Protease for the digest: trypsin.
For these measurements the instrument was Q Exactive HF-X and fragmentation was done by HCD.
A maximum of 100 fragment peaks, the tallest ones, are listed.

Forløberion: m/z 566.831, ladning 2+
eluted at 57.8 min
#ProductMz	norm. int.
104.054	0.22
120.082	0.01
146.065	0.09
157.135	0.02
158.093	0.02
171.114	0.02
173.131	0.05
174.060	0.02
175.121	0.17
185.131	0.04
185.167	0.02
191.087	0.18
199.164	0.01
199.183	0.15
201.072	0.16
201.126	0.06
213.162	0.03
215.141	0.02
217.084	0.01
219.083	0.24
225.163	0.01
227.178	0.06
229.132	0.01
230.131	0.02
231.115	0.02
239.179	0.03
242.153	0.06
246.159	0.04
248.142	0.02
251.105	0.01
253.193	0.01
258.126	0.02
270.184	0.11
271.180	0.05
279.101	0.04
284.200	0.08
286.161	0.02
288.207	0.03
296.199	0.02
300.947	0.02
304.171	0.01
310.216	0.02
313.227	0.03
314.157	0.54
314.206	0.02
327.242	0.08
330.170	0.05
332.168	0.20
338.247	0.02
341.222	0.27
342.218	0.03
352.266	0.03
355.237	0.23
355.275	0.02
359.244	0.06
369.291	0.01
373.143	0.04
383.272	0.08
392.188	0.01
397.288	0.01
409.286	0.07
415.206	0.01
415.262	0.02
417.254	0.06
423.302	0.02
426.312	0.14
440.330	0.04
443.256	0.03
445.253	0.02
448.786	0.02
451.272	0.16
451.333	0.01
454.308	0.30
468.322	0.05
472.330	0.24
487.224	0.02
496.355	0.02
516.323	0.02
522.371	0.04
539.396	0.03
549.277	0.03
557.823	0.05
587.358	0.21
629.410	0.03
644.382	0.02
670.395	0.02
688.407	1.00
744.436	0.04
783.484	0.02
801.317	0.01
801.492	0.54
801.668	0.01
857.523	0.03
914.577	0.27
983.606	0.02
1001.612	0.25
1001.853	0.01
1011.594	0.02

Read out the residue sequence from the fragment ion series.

Precursor: m/z 566.831; charge: 2+; neutral mass: 1131.647 Da.

Stepping through the y ions from the C-terminus, beginning from water plus a proton (19.018):
y1 175.121: +156.103 = R
y2 246.159: +71.038 = A
y3 359.244: +113.085 = L/I
y4 472.330: +113.086 = L/I
y5 587.358: +115.028 = D
y6 688.407: +101.049 = T
y7 801.492: +113.085 = L/I
y8 914.577: +113.085 = L/I
y9 1001.612: +87.035 = S
Taking the last y ion from MH+ leaves 131.04 = M

b series (read from the N-terminus; start 1.007, a proton):
b2 219.083: +218.076 = a gap that may be A + M(+15.99), or M + S (this step gives no order)
b3 332.168: +113.085 = L/I
b4 445.253: +113.085 = L/I

matched_peptide = MSLITDIIAR; calculated_mass = 1131.632 Da. The masses do not tell L from I, so that choice is not read from the ladders.

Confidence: confident, 99%
Fragment matches: 104.054 imm. M; 157.135 int. IA-CO; 158.093 y(1)-NH3; 173.131 int. SL-CO; 175.121 y(1); 185.131 int. IA; 191.087 a(2); 199.183 int. LI-CO; 201.072 b(2)-H2O; 201.126 int. SL; 215.141 int. IT; 217.084 int. TD; 219.083 b(2); 227.178 int. LI; 229.132 y(2)-NH3; 246.159 y(2); 304.171 a(3); 314.157 b(3)-H2O; 330.170 int. ITD; 332.168 b(3); 342.218 y(3)-NH3; 359.244 y(3); 415.262 int. SLIT; 443.256 int. LITD; 445.253 b(4); 448.786 y(8)-H2O^2; 472.330 y(4); 557.823 precursor-H2O^2; 587.358 y(5); 670.395 y(6)-H2O; 688.407 y(6); 783.484 y(7)-H2O; 801.492 y(7); 914.577 y(8); 983.606 y(9)-H2O; 1001.612 y(9)